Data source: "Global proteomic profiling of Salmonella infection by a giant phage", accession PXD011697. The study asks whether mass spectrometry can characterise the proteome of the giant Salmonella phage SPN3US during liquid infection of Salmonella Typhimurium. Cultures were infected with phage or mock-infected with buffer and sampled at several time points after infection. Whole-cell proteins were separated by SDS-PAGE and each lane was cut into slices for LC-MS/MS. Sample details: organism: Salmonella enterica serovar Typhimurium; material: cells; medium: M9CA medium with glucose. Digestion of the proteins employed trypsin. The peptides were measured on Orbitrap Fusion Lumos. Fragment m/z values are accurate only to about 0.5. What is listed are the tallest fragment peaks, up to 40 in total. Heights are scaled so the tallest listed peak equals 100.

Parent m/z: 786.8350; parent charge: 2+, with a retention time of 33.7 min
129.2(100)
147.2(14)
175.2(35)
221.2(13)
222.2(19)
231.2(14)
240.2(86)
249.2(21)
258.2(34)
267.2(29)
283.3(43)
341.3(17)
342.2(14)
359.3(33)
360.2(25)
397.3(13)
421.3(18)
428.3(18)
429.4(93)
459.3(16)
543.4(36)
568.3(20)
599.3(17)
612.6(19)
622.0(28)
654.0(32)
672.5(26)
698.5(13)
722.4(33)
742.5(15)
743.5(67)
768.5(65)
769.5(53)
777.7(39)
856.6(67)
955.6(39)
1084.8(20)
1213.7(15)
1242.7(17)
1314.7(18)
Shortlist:
* EHPESYHSFM(+15.99)HR	90%
PTMs: oxidation on M10
Share of listed intensity explained: 21%
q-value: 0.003
Observed mass: 1571.655 Da
Stretches of unproven order: P3-Y6, H7-F9, M10-H11
Fragment assignments:
* 743.5 = b6
* 777.7 = precursor-H2O 2+
* 175.2 = y1
* 722.4 = y11 2+
* 654.0 = y10 2+
* 267.2 = b2
* 249.2 = b2-H2O
* 459.3 = y3